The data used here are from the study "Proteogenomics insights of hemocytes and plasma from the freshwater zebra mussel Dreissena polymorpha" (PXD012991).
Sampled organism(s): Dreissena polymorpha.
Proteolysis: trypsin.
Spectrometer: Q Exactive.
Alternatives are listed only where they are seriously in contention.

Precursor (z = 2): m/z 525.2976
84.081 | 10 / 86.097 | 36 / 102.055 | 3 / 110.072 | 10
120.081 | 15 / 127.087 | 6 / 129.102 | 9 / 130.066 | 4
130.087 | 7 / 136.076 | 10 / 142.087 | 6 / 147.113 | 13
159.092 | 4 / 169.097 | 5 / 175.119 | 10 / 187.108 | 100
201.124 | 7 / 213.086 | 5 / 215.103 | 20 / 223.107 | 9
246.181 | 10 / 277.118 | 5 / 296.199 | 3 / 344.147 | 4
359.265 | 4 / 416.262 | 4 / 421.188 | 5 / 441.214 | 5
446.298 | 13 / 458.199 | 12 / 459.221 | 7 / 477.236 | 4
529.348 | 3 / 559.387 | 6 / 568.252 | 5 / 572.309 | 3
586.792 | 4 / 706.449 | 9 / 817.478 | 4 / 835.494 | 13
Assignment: DVEFISLVK - 0.99
Modified residues: none
Monoisotopic mass: 1048.5805 Da
Backbone bonds with an ion: 7 of 8
Protein's organism: Dreissena polymorpha
Measured neutral mass: 1048.581 Da
Order not fixed by the main ion series: D1-V2
Fragment matches:
84.081	Imm-K-NH3
86.097	Imm-L/I
102.055	Imm-E
120.081	Imm-F
129.102	y1-H2O
130.087	y1-NH3
147.113	y1
187.108	a2
201.124	internal-IS
215.103	b2
246.181	y2
277.118	internal-EF
344.147	b3
359.265	y3
446.298	y4
477.236	internal-EFIS
559.387	y5
706.449	y6
817.478	y7-H2O
835.494	y7